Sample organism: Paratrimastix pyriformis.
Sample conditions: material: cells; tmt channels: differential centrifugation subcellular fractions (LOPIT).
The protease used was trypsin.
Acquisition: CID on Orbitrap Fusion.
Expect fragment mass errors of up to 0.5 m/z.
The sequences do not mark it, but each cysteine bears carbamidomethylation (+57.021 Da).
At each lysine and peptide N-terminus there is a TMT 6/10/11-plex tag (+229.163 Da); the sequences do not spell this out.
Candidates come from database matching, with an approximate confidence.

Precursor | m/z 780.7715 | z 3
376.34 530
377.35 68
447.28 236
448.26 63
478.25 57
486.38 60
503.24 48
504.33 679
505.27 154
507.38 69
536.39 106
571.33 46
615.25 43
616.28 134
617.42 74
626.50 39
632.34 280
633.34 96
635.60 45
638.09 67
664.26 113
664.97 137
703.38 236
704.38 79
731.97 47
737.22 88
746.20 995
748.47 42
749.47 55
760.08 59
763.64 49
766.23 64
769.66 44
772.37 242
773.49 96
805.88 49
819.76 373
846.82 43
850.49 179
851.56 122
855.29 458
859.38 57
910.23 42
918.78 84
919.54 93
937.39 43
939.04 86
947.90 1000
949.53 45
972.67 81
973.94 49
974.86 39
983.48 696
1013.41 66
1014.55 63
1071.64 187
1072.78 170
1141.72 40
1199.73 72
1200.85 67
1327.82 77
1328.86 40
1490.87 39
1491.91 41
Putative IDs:
#1 SEGIGVSLVQQYFAQGAK (confidence 0.99)
PTMs: only the fixed ones
Mass error: +1.5 ppm
Bond coverage: 14 of 17
Protein: Short chain dehydrogenase (PAPYR_5046, A0ABQ8UIF2)
Position in protein: 44-61
Taxon: Paratrimastix pyriformis
Specificity: one end was not made by the enzyme
Stretches of unproven order: S1-G3, G5-V6
Peak assignments: 376.34 y1, 377.35 y1 isotope, 447.28 y2, 448.26 y2 isotope, 486.38 y3-H2O, 503.24 b3, 504.33 y3, 505.27 y3 isotope, 507.38 y7^2+, 536.39 b9^2+, 571.33 y8^2+, 615.25 y4-NH3, 616.28 b4, 632.34 y4, 633.34 y4 isotope, 635.60 y9^2+, 664.26 b11^2+, 703.38 y5, 704.38 y5 isotope, 746.20 b12^2+, 772.37 b6, 773.49 b6 isotope, 819.76 b13^2+, 850.49 y6, 851.56 y6 isotope, 855.29 b14^2+, 859.38 b7, 947.90 y16^2+ or b16^2+, 972.67 b8, 973.94 b17-H2O^2+, 983.48 b17^2+, 1013.41 y7, 1071.64 b9, 1141.72 y8, 1199.73 b10, 1200.85 b10 isotope, 1327.82 b11, 1328.86 b11 isotope, 1490.87 b12, 1491.91 b12 isotope